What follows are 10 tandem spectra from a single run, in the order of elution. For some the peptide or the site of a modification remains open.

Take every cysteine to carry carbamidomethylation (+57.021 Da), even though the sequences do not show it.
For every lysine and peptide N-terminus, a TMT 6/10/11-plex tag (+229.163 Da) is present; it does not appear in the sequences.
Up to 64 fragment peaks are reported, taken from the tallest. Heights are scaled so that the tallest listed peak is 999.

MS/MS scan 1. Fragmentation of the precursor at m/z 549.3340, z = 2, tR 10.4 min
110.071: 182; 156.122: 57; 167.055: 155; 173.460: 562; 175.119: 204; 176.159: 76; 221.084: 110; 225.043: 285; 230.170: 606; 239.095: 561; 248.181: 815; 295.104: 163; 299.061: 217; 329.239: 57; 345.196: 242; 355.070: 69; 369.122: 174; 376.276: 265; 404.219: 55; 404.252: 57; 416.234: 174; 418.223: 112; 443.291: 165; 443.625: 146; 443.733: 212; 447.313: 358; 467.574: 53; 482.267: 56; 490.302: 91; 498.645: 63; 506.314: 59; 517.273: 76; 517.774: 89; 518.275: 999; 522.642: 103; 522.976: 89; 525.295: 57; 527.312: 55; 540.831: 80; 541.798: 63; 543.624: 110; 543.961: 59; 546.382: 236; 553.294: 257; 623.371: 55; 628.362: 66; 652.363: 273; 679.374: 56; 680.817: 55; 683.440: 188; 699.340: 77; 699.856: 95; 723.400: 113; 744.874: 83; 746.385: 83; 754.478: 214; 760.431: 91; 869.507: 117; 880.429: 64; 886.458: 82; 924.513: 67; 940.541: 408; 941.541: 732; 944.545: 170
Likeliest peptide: no peptide assigned

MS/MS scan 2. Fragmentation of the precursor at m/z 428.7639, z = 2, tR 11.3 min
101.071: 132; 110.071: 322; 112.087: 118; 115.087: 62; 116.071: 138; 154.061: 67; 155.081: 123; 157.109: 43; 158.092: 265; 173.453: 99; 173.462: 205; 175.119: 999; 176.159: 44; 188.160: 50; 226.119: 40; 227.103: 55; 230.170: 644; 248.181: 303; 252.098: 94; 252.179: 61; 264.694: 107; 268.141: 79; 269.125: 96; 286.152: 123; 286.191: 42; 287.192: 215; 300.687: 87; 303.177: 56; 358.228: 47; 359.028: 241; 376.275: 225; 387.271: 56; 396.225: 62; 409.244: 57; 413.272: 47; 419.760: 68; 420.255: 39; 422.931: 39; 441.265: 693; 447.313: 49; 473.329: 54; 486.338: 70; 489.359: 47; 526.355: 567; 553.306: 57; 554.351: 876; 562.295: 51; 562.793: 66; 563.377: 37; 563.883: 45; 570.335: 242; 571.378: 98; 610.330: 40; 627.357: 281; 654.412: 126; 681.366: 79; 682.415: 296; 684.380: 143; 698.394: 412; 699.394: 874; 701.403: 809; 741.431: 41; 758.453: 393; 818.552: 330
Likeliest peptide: no peptide assigned

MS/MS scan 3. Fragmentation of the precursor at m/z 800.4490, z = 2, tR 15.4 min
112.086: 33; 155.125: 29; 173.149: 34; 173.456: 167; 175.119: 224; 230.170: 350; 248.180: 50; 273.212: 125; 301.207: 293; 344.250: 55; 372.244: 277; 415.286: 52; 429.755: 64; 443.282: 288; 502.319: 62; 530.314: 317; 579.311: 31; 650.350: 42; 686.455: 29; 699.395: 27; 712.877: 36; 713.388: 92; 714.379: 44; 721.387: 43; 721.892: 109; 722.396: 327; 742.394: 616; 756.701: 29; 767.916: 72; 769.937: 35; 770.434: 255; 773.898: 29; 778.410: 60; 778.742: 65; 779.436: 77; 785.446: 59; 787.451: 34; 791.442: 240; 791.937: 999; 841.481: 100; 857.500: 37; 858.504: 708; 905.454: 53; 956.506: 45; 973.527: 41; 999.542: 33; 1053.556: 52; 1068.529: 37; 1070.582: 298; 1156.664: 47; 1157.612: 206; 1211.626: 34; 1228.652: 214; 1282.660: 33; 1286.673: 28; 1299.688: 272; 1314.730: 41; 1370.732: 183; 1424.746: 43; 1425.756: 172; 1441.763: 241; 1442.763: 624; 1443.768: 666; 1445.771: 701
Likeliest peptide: AAASPDYYKR
Reliability: 99%
Precursor error: +0.8 ppm; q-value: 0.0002; From protein: Pyruvate dehydrogenase E1 component subunit alpha, testis-specific form, mitochondrial (PDHA2, P29803); Residues: 234-243; Organism: Homo sapiens
Labelled peaks:
  112.086 imm. R-NH3
  175.119 y1
  230.170 whole tag
  273.212 a1
  301.207 b1
  344.250 a2
  372.244 b2
  415.286 a3
  443.282 b3
  502.319 a4
  530.314 b4
  579.311 y7 2+
  650.350 y9 2+
  713.388 b9 2+
  742.394 b6
  791.442 p-H2O 2+
  791.937 p-NH3 2+
  841.481 y4-NH3
  858.504 y4
  905.454 b7
  956.506 y5-NH3
  973.527 y5
  1053.556 y6-NH3
  1068.529 b8
  1070.582 y6
  1157.612 y7
  1211.626 y8-NH3
  1228.652 y8
  1282.660 y9-NH3
  1299.688 y9

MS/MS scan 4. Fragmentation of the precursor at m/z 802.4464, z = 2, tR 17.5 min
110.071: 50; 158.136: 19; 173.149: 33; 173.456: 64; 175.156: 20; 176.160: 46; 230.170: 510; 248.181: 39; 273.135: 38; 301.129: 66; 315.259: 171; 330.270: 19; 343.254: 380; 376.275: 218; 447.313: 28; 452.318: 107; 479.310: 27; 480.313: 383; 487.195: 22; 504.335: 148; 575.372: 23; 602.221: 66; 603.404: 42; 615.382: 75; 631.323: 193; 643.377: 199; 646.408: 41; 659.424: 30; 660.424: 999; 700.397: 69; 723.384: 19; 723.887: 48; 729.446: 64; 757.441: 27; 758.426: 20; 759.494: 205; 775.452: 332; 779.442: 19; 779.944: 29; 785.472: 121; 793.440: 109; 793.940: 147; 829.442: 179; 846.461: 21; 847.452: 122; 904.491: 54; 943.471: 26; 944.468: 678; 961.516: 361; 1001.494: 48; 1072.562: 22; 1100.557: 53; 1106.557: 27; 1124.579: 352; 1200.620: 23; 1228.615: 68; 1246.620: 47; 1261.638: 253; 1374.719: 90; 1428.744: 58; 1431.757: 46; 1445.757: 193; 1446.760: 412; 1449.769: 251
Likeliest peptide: not identified

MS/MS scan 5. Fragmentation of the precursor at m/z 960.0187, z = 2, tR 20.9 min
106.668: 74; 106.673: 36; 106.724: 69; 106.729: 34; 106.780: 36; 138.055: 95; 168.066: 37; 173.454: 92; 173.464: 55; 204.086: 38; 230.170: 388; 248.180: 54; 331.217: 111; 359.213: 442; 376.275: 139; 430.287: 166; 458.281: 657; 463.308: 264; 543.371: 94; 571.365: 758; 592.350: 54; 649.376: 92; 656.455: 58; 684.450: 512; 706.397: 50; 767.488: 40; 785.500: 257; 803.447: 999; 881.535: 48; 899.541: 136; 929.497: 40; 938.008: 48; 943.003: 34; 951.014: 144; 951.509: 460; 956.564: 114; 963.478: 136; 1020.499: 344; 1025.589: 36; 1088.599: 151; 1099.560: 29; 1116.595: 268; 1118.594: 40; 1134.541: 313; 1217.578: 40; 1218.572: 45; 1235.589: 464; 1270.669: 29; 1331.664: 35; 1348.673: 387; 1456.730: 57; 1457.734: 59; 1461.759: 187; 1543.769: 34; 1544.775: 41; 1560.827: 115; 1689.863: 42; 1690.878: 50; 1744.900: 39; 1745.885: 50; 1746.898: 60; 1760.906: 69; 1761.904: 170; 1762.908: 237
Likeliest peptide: EVILTNGCPGGESK
Reliability: 99%
Precursor error: -0.4 ppm; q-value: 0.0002; From protein: Sperm acrosome membrane-associated protein 1 (SPACA1, Q9HBV2); Residues: 94-107; Organism: Homo sapiens
Labelled peaks:
  230.170 whole tag
  331.217 a1
  359.213 b1
  376.275 y1
  430.287 a2
  458.281 b2
  463.308 y2
  543.371 a3
  571.365 b3
  592.350 y3
  649.376 y4
  656.455 a4
  684.450 b4
  706.397 y5
  767.488 b5-H2O
  785.500 b5
  803.447 y6
  881.535 b6-H2O
  899.541 b6
  951.014 p-H2O 2+
  951.509 p-NH3 2+
  956.564 b7
  963.478 y7
  1020.499 y8
  1088.599 a8
  1099.560 b8-NH3
  1116.595 b8
  1134.541 y9
  1217.578 y10-H2O
  1218.572 y10-NH3
  1235.589 y10
  1270.669 b10
  1348.673 y11
  1456.730 b12
  1457.734 b12 isotope
  1461.759 y12
  1543.769 b13
  1544.775 b13 isotope
  1560.827 y13

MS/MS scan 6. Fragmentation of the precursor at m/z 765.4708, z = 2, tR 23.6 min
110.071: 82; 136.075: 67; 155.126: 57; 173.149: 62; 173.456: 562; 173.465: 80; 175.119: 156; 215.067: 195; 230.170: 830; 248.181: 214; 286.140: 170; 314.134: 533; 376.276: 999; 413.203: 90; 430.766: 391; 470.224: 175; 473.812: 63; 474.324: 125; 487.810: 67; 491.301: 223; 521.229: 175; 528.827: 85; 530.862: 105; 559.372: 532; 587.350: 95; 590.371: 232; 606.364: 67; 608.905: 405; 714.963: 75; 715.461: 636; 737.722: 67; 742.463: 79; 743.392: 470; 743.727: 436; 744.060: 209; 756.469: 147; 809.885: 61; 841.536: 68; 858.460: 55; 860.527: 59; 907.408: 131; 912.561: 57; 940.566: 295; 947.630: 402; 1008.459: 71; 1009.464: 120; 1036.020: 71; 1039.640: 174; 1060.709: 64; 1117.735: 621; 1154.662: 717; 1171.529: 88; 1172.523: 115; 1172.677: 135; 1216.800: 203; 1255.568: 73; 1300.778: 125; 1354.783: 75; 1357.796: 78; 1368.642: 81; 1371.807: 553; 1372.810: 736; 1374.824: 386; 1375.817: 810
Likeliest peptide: unidentified

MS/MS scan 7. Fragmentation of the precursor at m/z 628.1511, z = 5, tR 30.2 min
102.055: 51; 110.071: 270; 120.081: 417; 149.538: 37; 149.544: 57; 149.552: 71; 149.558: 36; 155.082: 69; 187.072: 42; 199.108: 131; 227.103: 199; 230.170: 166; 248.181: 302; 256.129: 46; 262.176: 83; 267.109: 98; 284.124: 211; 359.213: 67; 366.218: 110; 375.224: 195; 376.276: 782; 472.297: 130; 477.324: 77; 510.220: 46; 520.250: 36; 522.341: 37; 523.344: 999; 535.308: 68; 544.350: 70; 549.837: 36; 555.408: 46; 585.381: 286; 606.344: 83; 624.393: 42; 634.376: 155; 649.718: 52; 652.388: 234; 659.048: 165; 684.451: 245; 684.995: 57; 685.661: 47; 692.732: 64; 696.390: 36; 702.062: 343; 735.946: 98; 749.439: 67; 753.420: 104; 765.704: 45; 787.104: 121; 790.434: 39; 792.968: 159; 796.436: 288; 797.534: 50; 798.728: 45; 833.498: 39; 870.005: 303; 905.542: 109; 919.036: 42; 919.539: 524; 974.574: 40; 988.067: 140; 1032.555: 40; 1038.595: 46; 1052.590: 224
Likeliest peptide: unknown

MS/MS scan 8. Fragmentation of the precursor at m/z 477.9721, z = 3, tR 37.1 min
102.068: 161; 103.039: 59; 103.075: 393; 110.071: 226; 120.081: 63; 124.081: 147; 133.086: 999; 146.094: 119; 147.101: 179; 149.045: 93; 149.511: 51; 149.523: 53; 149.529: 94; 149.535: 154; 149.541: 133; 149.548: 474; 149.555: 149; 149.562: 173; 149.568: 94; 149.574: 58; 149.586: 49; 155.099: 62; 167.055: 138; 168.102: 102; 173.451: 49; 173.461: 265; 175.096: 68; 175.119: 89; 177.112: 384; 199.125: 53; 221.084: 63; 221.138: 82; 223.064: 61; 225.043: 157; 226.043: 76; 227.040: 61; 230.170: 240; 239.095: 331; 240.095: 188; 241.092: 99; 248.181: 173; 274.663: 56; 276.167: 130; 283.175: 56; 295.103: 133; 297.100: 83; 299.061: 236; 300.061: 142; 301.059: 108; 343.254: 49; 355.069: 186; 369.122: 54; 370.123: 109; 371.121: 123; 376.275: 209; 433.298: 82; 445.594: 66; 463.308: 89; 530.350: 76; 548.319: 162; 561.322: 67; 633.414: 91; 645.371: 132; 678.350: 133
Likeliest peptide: none found

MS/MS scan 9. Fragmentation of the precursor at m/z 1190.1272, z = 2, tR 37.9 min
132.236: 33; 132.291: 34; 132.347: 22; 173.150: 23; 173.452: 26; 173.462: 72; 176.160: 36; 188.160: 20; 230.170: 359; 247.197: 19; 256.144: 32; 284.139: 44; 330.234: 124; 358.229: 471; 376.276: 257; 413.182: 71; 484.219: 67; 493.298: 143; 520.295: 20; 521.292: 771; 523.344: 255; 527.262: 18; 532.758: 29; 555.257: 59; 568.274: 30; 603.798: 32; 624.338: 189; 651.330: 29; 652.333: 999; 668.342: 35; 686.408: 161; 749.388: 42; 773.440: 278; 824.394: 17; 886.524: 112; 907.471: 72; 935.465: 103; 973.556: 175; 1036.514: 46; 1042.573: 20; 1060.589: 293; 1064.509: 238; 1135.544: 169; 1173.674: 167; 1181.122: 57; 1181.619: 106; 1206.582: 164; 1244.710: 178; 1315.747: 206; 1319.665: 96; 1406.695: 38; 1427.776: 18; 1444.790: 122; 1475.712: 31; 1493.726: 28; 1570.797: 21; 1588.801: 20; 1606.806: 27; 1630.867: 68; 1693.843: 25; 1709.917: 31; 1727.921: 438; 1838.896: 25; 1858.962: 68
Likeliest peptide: QYMPWEAALSSLSYFK
Reliability: 99%
Precursor error: +0.5 ppm; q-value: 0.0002; From protein: Aminopeptidase N (ANPEP, P15144); Residues: 691-706; Organism: Homo sapiens
Labelled peaks:
  230.170 whole tag
  256.144 internal-PW-CO
  284.139 internal-PW
  330.234 a1
  358.229 b1
  376.276 y1
  413.182 internal-PWE
  484.219 internal-PWEA
  493.298 a2
  521.292 b2
  523.344 y2
  555.257 internal-PWEAA
  624.338 a3
  652.333 b3
  668.342 internal-PWEAAL
  686.408 y3
  749.388 b4
  773.440 y4
  886.524 y5
  907.471 a5
  935.465 b5
  973.556 y6
  1036.514 a6
  1042.573 y7-H2O
  1060.589 y7
  1064.509 b6
  1135.544 b7
  1173.674 y8
  1181.122 p-H2O 2+
  1181.619 p-NH3 2+
  1206.582 b8
  1244.710 y9
  1315.747 y10
  1319.665 b9
  1406.695 b10
  1444.790 y11
  1475.712 b11-H2O
  1493.726 b11
  1588.801 b12-H2O
  1606.806 b12
  1630.867 y12
  1693.843 b13
  1709.917 y13-H2O
  1727.921 y13
  1838.896 b14-H2O
  1858.962 y14

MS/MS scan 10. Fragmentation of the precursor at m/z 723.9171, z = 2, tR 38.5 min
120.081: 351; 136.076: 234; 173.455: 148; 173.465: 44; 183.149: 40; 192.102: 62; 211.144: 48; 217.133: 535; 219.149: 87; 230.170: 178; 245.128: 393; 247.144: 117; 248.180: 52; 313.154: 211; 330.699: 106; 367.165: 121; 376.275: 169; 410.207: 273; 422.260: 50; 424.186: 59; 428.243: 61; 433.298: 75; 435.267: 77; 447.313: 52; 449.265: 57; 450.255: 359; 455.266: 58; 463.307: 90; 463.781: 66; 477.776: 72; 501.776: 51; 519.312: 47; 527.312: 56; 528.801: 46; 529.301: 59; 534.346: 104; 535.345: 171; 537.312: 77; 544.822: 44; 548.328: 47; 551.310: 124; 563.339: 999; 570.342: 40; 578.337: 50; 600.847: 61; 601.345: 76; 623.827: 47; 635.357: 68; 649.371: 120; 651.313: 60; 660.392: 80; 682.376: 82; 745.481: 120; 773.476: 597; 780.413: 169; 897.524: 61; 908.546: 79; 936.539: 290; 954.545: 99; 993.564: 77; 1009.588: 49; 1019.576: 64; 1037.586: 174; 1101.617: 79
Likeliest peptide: not identified

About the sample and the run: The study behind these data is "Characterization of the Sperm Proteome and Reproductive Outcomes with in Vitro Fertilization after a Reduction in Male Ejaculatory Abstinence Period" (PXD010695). Material from Homo sapiens was analysed. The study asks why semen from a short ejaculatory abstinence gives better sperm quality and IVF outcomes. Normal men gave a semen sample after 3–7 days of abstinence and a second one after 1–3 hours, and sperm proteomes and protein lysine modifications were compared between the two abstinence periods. Sample conditions: material: sperm from semen; clinical group: normal. Enzyme: trypsin. MS/MS on Orbitrap Fusion, fragmentation by HCD.